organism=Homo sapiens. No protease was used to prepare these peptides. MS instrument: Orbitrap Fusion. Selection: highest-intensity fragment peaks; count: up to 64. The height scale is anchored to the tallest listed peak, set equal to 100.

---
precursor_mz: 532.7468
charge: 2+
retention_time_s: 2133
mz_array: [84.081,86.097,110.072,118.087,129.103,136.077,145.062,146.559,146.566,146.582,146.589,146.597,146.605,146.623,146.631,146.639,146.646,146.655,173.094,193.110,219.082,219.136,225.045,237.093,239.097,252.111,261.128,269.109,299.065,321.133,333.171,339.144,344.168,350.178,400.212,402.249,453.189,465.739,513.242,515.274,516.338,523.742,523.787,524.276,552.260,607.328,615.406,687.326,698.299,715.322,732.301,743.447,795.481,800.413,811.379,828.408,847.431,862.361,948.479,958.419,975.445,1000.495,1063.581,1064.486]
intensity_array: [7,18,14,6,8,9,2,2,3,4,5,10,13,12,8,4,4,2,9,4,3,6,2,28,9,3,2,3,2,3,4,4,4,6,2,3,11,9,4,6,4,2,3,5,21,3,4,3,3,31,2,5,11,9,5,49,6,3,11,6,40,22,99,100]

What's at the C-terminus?
That is alanine (A).

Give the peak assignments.
237.093 y2
350.178 y3
513.242 y4
339.144 b3
453.189 b4
552.260 b5
715.322 b6
828.408 b7
975.445 b8
173.094 y2-CH4SO
219.082 y2-H2O
321.133 b3-H2O
698.299 b6-NH3
811.379 b7-NH3
958.419 b8-NH3
687.326 a6
800.413 a7
523.742 precursor-H2O(2+)
1064.486 precursor
86.097 Imm-L/I
110.072 Imm-H
136.077 Imm-Y

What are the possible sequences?
NSHNVYIM[Oxidation]A
Probability correct: 0.99

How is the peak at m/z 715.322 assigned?
Peak m/z 715.322 -> b6: the first 6 residues (NSHNVY), charge 1+.

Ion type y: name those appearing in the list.
y2, y3 and y4.

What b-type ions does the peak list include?
b3, b4, b5, b6, b7 and b8.